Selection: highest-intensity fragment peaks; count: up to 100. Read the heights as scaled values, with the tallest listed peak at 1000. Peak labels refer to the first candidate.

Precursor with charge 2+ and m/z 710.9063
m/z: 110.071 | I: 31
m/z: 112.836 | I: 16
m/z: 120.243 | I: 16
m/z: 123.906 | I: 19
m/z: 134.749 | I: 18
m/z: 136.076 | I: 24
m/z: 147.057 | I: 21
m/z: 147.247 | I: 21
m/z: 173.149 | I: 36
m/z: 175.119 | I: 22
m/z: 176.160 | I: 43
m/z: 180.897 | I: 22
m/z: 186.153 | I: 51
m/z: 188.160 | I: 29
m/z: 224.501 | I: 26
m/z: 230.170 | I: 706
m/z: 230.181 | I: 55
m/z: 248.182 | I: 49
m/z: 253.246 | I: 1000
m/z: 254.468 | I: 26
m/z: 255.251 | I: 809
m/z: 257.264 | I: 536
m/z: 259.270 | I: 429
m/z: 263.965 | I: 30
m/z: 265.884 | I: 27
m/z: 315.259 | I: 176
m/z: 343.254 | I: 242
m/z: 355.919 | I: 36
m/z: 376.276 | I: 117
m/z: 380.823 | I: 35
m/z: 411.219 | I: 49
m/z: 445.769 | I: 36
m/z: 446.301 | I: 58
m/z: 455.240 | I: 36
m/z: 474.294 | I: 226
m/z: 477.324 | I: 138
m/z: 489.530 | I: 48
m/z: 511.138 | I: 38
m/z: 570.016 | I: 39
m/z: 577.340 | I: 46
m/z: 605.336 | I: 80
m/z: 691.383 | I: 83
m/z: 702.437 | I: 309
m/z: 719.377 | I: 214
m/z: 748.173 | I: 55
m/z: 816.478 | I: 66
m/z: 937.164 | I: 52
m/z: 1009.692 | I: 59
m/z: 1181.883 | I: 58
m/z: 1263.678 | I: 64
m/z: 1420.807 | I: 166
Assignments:
- y1, 376.28
- y2, 477.32
- y4, 702.44
- y5, 816.48
- b1, 343.25
- b2, 474.29
- b3, 605.34
- b4, 719.38
- a1, 315.26
- a2, 446.30
- a3, 577.34
- a4, 691.38
- precursor, 1420.81
- cleaved tag, 230.17
Call: (tmt)-LMMNPQTK(tmt)
ID confidence: 0.99
Modified residues: a TMT 6/10/11-plex tag on the N-terminus and a TMT 6/10/11-plex tag on K8
Molecular formula: C56[13C]8H111N13[15N]2O16S2
Matched intensity: 40%
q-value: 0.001
Protein's organism: Pisum sativum
Neutral mass: 1419.798 Da
Residues the ladder does not order: P5-Q6

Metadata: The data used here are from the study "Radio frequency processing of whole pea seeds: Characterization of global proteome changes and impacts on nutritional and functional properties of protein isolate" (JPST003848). The sample derives from Lathyrus oleraceus subsp. oleraceus. Protein isolate from pea seeds, TMT labelling, fractionation into 8 fractions per plex, LC-MS/MS on Q Exactive. Conditions of this sample: material: seed protein isolate. enzyme=trypsin. MS/MS acquired on Q Exactive.